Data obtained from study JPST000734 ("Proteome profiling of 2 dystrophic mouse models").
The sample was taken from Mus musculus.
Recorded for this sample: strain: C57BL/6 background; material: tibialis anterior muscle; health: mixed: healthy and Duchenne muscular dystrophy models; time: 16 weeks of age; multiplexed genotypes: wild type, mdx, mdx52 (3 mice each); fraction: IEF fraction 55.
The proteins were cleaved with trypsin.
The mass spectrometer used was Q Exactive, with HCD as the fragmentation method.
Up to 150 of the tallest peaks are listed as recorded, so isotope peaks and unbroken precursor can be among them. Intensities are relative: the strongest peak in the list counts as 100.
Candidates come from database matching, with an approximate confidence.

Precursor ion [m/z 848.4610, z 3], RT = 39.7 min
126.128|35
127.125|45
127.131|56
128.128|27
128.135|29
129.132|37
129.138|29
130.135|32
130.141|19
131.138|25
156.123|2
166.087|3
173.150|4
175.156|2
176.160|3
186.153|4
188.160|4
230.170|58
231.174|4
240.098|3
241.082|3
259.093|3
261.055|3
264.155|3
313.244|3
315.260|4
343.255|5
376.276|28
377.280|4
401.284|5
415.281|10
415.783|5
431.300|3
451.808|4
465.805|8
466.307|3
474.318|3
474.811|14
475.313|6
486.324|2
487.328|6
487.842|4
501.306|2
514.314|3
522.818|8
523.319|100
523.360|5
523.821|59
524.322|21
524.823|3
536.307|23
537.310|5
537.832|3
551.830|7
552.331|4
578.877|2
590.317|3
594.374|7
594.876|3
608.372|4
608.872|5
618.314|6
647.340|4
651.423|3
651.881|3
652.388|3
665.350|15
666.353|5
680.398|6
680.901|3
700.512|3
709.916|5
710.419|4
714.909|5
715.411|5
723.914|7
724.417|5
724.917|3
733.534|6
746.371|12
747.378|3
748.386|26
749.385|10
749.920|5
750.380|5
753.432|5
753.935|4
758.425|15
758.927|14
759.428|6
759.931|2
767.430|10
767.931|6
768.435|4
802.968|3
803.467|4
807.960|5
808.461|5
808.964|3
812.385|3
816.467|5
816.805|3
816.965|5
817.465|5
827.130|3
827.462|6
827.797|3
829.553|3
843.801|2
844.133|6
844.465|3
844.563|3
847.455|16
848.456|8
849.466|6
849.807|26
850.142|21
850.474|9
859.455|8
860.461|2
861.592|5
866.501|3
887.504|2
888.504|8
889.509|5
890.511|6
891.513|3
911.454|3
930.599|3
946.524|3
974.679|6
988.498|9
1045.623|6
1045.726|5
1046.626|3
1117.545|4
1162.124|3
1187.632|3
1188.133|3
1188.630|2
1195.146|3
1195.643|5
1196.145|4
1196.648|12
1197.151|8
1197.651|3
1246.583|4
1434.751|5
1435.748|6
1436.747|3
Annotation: 523.319: b5^2+, 523.821: b5^2+ iso1, 230.170: whole tag, 127.131: reporter ion, 127.125: reporter ion, 129.132: reporter ion, 126.128: reporter ion, 130.135: reporter ion, 129.138: reporter ion, 128.135: reporter ion, 376.276: y1, 128.128: reporter ion, 748.386: y4-CH4SO, 131.138: reporter ion, 536.307: y2, 524.322: b5^2+ iso2, 130.141: reporter ion, 847.455: y5-CH4SO, 665.350: y3, 758.425: b11-H2O^2+, 758.927: b11-H2O^2+ iso1, 749.385: y4-CH4SO iso1, 767.430: b11^2+, 415.281: b3^2+, 848.456: precursor^3+, 465.805: b4^2+, 551.830: b6^2+, 723.914: b10^2+, 767.931: b11^2+ iso1, 827.462: precursor-CH4SO^3+ iso1, 1045.623: b5, 759.428: b11-H2O^2+ iso2, 1435.748: y12-CH4SO iso1, 680.398: b9^2+, 666.353: y3 iso1, 608.872: b7^2+ iso1, 808.461: b12-H2O^2+ iso1, 1434.751: y12-CH4SO, 724.417: b10^2+ iso1, 415.783: b3^2+ iso1, 343.255: b1, 537.310: y2 iso1, 715.411: b10-H2O^2+ iso1, 807.960: b12-H2O^2+, 714.909: b10-H2O^2+, 608.372: b7^2+, 647.340: y3-H2O, 552.331: b6^2+ iso1, 231.174: whole tag iso1, 768.435: b11^2+ iso2, 315.260: a1, 377.280: y1 iso1, 827.797: precursor-CH4SO^3+ iso2, 1046.626: b5 iso1, 524.823: b5^2+ iso3, 827.130: precursor-CH4SO^3+, 514.314: b5-H2O^2+, 466.307: b4^2+ iso1, 651.881: b8^2+, 680.901: b9^2+ iso1, 812.385: y4, 1436.747: y12-CH4SO iso2, 724.917: b10^2+ iso2, 930.599: b4, 652.388: b8^2+ iso1, 911.454: y5, 808.964: b12-H2O^2+ iso2, 946.524: y6-CH4SO, 700.512: b2, 866.501: b13^2+, 829.553: b3, 759.931: b11-H2O^2+ iso3
Top candidate: (+229.16)-LK(+229.16)ETN(+0.98)GLSGSSVVM(+15.99)EC(+57.02)K(+229.16)
Estimated probability: 99%
Modifications: a TMT 6/10/11-plex tag on the N-terminus, a TMT 6/10/11-plex tag on K2, deamidation on N5, oxidation on M14, carbamidomethylation on C16 and a TMT 6/10/11-plex tag on K17
Monoisotopic mass: 2542.3591 Da
Matched intensity: 71%
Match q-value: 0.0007
Taxon: Mus musculus
Residues whose order the peaks leave open: none